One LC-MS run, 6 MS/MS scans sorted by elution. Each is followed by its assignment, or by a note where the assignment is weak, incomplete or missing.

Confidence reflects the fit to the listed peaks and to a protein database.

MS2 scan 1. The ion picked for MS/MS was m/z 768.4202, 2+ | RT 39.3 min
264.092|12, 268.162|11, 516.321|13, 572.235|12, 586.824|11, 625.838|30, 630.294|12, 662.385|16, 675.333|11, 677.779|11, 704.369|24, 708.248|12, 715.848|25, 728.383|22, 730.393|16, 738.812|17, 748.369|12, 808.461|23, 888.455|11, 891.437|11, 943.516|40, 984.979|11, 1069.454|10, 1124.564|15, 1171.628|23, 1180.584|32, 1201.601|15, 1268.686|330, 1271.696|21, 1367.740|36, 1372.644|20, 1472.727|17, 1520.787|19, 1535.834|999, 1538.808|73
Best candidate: PAVPVESKPDKPSGK
Probability correct: 85%
Interpreted peaks:
516.321  y5
728.383  y7
943.516  y9
1171.628  y11
1268.686  y12
1367.740  y13
268.162  b3
808.461  b8
625.838  y12-H2O++
1535.834  prec

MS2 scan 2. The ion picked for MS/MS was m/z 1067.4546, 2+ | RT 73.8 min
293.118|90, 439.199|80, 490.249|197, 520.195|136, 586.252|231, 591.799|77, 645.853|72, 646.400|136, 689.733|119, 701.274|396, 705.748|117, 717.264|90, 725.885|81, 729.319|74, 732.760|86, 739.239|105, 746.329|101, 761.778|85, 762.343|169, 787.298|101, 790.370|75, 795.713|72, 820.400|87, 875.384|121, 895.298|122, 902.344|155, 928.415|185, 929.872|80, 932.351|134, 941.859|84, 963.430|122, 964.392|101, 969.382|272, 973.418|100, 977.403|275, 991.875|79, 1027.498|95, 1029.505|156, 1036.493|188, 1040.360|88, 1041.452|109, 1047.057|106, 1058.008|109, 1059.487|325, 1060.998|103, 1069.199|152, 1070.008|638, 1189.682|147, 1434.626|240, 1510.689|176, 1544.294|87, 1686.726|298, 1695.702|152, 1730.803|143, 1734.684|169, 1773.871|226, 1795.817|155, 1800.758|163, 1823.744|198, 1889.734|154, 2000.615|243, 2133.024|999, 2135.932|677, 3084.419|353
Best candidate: LM(+15.99)GSLDENSDQQVDFQEY
Probability correct: 70%
Interpreted peaks:
586.252  y4
701.274  y5
928.415  y7
762.343  b7
1695.702  b15
1823.744  b16
293.118  y2-H2O

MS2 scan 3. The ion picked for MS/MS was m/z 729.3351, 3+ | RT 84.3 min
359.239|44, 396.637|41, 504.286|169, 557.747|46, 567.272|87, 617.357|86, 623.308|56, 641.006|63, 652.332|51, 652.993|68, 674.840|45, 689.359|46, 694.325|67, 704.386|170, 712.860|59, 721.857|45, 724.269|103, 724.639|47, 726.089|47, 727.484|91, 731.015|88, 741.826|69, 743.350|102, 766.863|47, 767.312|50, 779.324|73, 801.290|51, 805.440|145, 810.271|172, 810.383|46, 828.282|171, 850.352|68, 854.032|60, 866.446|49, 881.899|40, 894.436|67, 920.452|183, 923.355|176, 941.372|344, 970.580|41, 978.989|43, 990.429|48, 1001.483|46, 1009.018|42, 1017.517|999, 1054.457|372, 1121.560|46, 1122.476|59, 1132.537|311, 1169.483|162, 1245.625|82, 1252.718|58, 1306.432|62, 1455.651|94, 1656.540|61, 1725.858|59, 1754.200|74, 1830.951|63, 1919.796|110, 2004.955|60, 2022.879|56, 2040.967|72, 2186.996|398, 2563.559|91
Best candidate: RGSGDT(+79.97)SSLIDPDTSLSELR
Probability correct: 45%
Could also be: RGS(+79.97)GDTSSLIDPDTSLSELR [30%]; RGSGDTS(+79.97)SLIDPDTSLSELR [15%]
Positional isomers that this scan does not fully resolve.
Interpreted peaks, taking the likeliest candidate:
504.286  y4
617.357  y5
704.386  y6
805.440  y7
920.452  y8
1017.517  y9
1132.537  y10
1245.625  y11
623.308  y11++
828.282  b8
941.372  b9
1054.457  b10
1169.483  b11
894.436  y17-H3PO4++
810.271  b8-H2O
923.355  b9-H2O

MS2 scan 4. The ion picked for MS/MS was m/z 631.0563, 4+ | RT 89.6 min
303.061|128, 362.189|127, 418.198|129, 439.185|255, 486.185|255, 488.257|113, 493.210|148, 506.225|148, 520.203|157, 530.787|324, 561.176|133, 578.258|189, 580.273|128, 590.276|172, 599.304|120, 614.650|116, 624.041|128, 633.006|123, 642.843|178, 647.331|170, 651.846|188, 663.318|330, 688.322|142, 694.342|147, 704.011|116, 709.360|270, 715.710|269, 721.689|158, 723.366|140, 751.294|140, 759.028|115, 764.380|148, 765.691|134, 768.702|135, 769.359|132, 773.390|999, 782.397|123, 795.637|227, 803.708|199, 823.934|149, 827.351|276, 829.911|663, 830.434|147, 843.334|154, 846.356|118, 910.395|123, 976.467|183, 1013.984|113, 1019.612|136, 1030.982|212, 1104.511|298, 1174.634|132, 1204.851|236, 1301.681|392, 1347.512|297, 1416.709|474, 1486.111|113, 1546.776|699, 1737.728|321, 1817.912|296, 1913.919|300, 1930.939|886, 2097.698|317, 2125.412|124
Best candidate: ISIEM(+15.99)N(+0.98)GTLEDQLSHLKQYER
Probability correct: 35%
Interpreted peaks:
723.366  y5
362.189  y5++
530.787  y8++
1301.681  y10
1416.709  y11
773.390  y12++
829.911  y13++
1104.511  y18++
590.276  b5
976.467  b9
578.258  y4-NH3
642.843  y10-NH3++
764.380  y12-H2O++
1913.919  y16-H2O
1030.982  y17-H2O++
846.356  b8-NH3

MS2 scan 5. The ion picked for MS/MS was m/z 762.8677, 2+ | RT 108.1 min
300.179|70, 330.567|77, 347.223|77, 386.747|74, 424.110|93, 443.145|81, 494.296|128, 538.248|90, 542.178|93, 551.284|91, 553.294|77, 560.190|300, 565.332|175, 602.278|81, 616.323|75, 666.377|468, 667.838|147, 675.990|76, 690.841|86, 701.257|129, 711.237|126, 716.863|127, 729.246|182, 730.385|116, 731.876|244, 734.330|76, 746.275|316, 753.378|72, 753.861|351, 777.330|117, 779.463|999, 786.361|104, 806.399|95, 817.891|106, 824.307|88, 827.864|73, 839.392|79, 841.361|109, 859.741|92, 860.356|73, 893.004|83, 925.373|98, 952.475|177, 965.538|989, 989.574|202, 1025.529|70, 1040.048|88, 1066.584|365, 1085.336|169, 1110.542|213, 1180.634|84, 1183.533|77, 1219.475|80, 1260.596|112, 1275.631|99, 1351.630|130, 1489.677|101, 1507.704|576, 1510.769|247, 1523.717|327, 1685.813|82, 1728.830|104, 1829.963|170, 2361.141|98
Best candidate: DGN(+0.98)GNTWLTAFVTK
Probability correct: 95%
Interpreted peaks:
347.223  y3
494.296  y4
565.332  y5
666.377  y6
779.463  y7
965.538  y8
1066.584  y9
1180.634  y10
560.190  b6
746.275  b7
667.838  y12-H2O++
542.178  b6-H2O
729.246  b7-NH3
753.861  prec-H2O++

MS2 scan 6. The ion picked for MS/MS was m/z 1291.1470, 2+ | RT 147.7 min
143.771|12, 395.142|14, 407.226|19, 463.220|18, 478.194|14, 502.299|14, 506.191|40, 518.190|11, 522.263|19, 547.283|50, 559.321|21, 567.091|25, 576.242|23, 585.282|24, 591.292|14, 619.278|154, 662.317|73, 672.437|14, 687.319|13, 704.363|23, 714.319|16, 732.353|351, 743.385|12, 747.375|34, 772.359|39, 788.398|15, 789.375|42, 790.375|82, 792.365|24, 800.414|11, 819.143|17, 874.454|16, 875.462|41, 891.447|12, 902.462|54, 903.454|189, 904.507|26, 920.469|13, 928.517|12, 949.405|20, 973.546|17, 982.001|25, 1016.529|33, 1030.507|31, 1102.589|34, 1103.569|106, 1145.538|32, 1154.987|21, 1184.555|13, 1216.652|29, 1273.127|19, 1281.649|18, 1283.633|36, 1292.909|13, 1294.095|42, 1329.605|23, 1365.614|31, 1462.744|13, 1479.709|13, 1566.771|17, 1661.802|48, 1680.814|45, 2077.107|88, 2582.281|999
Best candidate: N(+0.98)DFQLIGIQDGYLSLLQDSGEVR
Probability correct: 98%
Interpreted peaks:
547.283  y5
662.317  y6
790.375  y7
903.454  y8
1016.529  y9
1103.569  y10
1216.652  y11
982.001  y18++
1102.589  y20++
506.191  b4
619.278  b5
732.353  b6
789.375  b7
902.462  b8
1030.507  b9
1145.538  b10
1365.614  b12
772.359  b7-NH3
1184.555  b11-H2O
1661.802  b15-NH3
478.194  a4
704.363  a6
502.299  internal-FQLI

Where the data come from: organism=Homo sapiens. The sample: material: esophageal biopsy. Protease used: trypsin. For these measurements the instrument was timsTOF Pro 2.